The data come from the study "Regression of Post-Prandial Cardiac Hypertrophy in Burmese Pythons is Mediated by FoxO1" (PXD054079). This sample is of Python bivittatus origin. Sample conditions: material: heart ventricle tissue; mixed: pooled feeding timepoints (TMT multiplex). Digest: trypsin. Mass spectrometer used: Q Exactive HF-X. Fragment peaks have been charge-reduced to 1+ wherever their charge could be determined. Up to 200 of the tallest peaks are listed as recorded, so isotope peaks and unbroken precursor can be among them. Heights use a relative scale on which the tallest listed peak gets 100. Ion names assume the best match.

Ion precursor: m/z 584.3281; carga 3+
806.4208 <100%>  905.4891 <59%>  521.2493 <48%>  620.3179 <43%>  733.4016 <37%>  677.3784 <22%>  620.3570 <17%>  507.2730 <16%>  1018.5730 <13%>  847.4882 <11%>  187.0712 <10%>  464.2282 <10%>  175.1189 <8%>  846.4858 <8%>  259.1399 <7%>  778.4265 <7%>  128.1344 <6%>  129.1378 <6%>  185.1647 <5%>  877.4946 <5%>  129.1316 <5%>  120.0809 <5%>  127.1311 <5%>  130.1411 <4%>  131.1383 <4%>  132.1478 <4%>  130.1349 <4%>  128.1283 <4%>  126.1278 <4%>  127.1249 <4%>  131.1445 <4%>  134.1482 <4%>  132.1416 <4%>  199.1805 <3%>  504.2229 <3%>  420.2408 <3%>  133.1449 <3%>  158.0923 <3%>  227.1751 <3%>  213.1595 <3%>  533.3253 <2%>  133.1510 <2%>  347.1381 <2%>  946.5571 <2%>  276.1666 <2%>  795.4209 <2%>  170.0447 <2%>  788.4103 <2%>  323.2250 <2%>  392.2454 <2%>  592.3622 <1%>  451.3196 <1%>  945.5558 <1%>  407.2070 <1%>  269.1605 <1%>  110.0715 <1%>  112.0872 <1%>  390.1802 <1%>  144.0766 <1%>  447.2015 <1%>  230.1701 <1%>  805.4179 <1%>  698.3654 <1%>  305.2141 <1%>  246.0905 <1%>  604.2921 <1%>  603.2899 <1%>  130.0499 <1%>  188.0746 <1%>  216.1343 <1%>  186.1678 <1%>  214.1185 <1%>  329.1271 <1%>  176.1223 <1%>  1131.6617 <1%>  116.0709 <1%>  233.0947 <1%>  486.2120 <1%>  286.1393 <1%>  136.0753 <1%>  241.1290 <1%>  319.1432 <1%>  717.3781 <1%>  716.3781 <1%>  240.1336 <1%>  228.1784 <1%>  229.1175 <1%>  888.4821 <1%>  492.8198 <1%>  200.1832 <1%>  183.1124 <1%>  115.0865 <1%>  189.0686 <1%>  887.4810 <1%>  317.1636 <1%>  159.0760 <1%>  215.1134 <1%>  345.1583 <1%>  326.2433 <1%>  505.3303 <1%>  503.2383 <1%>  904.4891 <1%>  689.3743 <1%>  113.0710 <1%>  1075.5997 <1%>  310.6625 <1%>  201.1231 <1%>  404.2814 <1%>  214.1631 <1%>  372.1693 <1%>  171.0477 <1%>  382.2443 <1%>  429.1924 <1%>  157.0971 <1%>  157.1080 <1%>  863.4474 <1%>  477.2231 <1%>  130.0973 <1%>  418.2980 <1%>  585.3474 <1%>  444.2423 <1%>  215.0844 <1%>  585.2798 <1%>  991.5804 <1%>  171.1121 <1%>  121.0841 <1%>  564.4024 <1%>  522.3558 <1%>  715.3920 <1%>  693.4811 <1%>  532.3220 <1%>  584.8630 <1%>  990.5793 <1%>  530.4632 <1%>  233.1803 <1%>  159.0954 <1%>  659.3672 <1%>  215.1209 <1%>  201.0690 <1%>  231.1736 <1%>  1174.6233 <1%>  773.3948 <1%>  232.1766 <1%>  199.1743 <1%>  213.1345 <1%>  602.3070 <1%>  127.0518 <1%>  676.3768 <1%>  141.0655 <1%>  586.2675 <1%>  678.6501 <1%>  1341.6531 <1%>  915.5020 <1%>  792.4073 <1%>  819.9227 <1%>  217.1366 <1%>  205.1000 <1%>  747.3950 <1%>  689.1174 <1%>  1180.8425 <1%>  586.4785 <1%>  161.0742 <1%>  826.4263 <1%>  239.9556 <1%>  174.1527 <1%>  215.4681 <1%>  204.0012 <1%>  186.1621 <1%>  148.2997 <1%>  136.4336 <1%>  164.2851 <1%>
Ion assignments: 175.1189 [y1 +R]; 276.1666 [y2 +T]; 407.2070 [y3 +M]; 464.2282 [y4 +G]; 521.2493 [y5 +G]; 620.3179 [y6 +V]; 310.6625 [y6²⁺]; 733.4016 [y7 +L]; 846.4858 [y8 +I]; 945.5558 [y9 +V]; 392.2454 [b1 +[TMTpro]-S]; 507.2730 [b2 +D]; 620.3570 [b3 +I]; 677.3784 [b4 +G]; 806.4208 [b5 +E]; 905.4891 [b6 +V]; 1018.5730 [b7 +I]; 1131.6617 [b8 +L]; 157.1080 [y1-H2O]; 158.0923 [y1-NH3]; 259.1399 [y2-NH3]; 390.1802 [y3-NH3]; 447.2015 [y4-NH3]; 503.2383 [y5-H2O]; 504.2229 [y5-NH3]; 602.3070 [y6-H2O]; 603.2899 [y6-NH3]; 715.3920 [y7-H2O]; 716.3781 [y7-NH3]; 659.3672 [b4-H2O]; 788.4103 [b5-H2O]; 887.4810 [b6-H2O]; 592.3622 [a3]; 778.4265 [a5]; 877.4946 [a6]; 990.5793 [a7]; 157.0971 [VG internal]; 159.0760 [GE-CO internal]; 161.0742 [GM-CO internal]; 171.1121 [IG internal]; 185.1647 [VI-CO internal]; 187.0712 [GE internal]; 189.0686 [GM internal]; 199.1805 [IL-CO internal]; 201.1231 [DI-CO internal]; 205.1000 [MT-CO internal]; 213.1595 [VI internal]; 214.1185 [VGG internal]; 215.0844 [MT-H2O internal]; 227.1751 [IL internal]; 229.1175 [DI internal]; 233.0947 [MT internal]; 246.0905 [GGM internal]; 286.1393 [DIG internal]; 326.2433 [VIL internal]; 345.1583 [VGGM internal]; 347.1381 [GGMT internal]; 112.0872 [imm. R-NH3]; 305.2141 [tag ion]; 126.1278 [tag reporter]; 127.1249 [tag reporter]; 127.1311 [tag reporter]; 128.1283 [tag reporter]; 128.1344 [tag reporter]; 129.1316 [tag reporter]; 129.1378 [tag reporter]; 130.1349 [tag reporter]; 130.1411 [tag reporter]; 131.1383 [tag reporter]; 131.1445 [tag reporter]; 132.1416 [tag reporter]; 132.1478 [tag reporter]; 133.1449 [tag reporter]; 133.1510 [tag reporter]; 134.1482 [tag reporter]; 159.0954 [y1-NH3 isotope]; 176.1223 [y1 isotope]; 186.1678 [VI-CO internal isotope]; 188.0746 [GE internal isotope]; 200.1832 [IL-CO internal isotope]; 214.1631 [VI internal isotope]; 228.1784 [IL internal isotope]; 888.4821 [b6-H2O isotope]; 991.5804 [a7 isotope]
Proposed sequence: [TMTpro]-SDIGEVILVGGMTR
Match probability: 0.99
Modifications: a TMTpro tag on the N-terminus | Calculated mass: 1749.9620 Da | Matched intensity: 89% | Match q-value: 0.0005 | Source protein: Stress-70 protein, mitochondrial (HSPA9, A0A9F2RE77) | Order not fixed by the main ion series: none